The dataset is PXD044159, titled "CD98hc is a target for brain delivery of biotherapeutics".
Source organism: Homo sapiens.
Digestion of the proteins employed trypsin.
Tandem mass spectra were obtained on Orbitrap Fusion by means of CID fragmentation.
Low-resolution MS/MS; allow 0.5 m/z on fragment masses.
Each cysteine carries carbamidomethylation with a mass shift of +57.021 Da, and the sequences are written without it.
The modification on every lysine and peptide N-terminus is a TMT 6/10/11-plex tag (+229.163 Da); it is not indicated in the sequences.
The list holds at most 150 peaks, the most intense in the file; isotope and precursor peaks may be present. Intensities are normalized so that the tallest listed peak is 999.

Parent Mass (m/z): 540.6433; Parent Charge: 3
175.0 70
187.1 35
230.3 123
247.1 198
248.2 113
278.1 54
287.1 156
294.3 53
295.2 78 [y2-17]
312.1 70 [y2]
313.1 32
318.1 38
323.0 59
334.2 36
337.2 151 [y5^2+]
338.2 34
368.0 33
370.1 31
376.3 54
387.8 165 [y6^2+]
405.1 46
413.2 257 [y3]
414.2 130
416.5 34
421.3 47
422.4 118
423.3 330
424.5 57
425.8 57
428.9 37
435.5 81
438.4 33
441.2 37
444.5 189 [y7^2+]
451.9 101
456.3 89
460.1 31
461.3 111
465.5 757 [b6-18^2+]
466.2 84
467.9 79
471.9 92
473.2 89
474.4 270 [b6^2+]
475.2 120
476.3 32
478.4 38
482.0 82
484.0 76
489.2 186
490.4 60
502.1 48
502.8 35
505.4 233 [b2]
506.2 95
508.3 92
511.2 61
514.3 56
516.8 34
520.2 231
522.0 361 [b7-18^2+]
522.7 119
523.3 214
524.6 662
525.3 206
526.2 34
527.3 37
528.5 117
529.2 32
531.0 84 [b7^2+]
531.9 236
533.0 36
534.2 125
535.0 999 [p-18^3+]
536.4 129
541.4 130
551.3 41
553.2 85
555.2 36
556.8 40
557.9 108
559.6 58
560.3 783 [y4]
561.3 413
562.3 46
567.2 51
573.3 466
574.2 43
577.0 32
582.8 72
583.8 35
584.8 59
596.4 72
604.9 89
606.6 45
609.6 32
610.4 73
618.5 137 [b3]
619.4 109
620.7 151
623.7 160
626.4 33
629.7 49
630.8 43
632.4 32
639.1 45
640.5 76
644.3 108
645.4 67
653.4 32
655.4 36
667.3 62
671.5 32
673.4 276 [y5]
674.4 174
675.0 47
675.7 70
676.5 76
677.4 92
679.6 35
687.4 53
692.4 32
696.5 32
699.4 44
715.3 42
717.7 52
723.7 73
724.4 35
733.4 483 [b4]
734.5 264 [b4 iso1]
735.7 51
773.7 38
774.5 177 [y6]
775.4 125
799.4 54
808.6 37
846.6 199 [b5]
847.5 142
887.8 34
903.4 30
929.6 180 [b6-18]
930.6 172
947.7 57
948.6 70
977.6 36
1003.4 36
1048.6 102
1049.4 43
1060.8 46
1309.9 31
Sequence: QFLDLTLFTHR
Match confidence: 99%
Next best: none in contention
Matched intensity: 36% | Backbone bonds with an ion: 8 of 10 | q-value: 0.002 | Source protein: Monocarboxylate transporter 1 (SLC16A1, P53985) | Order taken from the database: Q1-F2, H10-R11